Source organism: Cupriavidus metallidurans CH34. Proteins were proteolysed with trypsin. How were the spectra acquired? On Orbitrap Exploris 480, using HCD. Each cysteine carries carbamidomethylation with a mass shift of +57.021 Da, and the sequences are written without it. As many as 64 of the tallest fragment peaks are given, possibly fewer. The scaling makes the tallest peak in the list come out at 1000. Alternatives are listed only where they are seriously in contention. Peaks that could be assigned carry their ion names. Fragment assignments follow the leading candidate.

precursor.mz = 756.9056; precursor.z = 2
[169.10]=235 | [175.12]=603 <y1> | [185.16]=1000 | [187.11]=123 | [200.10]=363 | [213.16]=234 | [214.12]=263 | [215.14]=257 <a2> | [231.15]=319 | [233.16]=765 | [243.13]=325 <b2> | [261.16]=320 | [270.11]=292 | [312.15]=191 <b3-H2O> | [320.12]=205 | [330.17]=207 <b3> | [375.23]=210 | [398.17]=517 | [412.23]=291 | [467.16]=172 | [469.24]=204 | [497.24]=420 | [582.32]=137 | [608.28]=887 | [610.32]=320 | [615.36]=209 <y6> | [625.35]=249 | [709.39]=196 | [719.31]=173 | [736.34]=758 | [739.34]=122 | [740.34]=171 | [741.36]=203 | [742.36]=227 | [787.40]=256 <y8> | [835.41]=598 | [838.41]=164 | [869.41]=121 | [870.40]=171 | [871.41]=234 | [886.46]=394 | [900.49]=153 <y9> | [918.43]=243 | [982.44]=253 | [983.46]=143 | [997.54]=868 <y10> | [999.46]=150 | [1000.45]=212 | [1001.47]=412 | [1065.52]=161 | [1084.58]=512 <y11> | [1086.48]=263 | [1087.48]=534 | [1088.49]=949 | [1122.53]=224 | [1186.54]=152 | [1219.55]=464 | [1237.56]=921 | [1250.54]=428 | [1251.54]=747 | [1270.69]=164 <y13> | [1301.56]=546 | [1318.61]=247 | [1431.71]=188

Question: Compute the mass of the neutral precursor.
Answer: 1511.797 Da, the result of (m/z minus 1.00728) times 2.

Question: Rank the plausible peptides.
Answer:
- IESVSPLGDVNAGVR: 99%

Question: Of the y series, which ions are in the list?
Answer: y1, y6, y8, y9, y10, y11 and y13.

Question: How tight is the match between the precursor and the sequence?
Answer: The m/z should be 756.9045 in theory, so the error is +1.5 ppm.

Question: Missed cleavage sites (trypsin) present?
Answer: It has none.

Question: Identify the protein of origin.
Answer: Riboflavin synthase (ribC, Q1LJW4), residues 12 to 26.